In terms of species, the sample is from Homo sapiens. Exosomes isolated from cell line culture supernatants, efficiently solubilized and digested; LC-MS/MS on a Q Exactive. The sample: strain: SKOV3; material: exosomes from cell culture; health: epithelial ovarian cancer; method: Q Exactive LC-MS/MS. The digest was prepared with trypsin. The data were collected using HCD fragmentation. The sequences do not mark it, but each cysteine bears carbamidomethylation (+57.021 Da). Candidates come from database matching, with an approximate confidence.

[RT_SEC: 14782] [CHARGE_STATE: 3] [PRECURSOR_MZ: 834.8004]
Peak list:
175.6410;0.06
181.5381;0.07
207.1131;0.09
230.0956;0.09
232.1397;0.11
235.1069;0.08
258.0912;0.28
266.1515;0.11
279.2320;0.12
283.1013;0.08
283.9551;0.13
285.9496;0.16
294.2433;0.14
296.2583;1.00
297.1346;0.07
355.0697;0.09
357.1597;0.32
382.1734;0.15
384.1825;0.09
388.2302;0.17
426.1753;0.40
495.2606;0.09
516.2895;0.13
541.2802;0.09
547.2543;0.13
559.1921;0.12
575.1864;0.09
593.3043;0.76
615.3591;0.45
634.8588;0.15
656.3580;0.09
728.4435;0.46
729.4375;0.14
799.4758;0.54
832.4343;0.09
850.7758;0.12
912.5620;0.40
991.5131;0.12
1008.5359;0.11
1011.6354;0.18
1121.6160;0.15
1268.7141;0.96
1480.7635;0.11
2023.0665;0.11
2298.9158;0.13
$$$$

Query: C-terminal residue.
Arginine, R.

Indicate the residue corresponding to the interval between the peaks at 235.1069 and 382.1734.
The spacing of 147.0665 matches phenylalanine (F), whose residue mass is 147.0684.

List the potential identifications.
SFFLGQGLSALLPCVLALVQGVGR
Match confidence: high
Next best: none in contention

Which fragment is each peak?
* 232.14 = y2
* 388.23 = y4
* 516.29 = y5
* 615.36 = y6
* 728.44 = y7
* 799.48 = y8
* 912.56 = y9
* 1011.64 = y10
* 1268.71 = y12
* 634.86 = y12++
* 235.11 = b2
* 382.17 = b3
* 495.26 = b4
* 1121.62 = b11
* 832.43 = b8-H2O
* 207.11 = a2
* 230.10 = int PC-CO
* 258.09 = int PC
* 357.16 = int PCV
* 541.28 = int PCVLA

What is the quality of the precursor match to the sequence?
Compared with the calculated m/z (834.8016), the error amounts to -1.4 ppm.